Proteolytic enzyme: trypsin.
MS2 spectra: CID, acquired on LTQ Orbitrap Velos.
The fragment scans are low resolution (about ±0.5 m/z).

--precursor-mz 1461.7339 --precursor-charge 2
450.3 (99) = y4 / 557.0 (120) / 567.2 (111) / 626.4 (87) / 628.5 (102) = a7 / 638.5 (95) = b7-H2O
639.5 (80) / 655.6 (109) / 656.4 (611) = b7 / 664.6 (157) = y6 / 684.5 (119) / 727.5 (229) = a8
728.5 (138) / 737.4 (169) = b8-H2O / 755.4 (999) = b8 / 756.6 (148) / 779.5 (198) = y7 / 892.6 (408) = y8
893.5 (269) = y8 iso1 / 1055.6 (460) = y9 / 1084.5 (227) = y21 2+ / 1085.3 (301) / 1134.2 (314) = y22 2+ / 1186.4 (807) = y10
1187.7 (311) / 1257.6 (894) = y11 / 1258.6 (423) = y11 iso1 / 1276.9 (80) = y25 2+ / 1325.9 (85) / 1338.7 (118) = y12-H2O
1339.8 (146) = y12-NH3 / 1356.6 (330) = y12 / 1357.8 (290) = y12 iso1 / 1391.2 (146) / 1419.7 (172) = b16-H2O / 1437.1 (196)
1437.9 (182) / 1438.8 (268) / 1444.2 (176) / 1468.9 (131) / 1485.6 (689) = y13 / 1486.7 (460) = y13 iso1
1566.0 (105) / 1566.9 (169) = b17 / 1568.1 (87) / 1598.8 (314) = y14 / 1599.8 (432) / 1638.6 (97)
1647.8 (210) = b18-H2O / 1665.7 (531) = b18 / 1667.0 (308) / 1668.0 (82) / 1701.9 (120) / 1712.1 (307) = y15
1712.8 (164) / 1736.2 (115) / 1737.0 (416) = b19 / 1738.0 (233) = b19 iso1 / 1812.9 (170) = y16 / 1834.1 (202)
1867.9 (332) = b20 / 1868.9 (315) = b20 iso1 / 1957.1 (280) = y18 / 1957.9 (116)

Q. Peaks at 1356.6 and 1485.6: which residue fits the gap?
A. The spacing comes out at 129.0. That corresponds to glutamate (E), residue mass 129.0.

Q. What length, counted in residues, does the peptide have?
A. Residue count: 29.

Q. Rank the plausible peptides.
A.
- AAVEEGVVPGGGSTLIEVAMYLDTIDTSK (confidence 0.99)

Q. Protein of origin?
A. Chaperonin GroEL (groEL, P0C923), residues 403 to 431.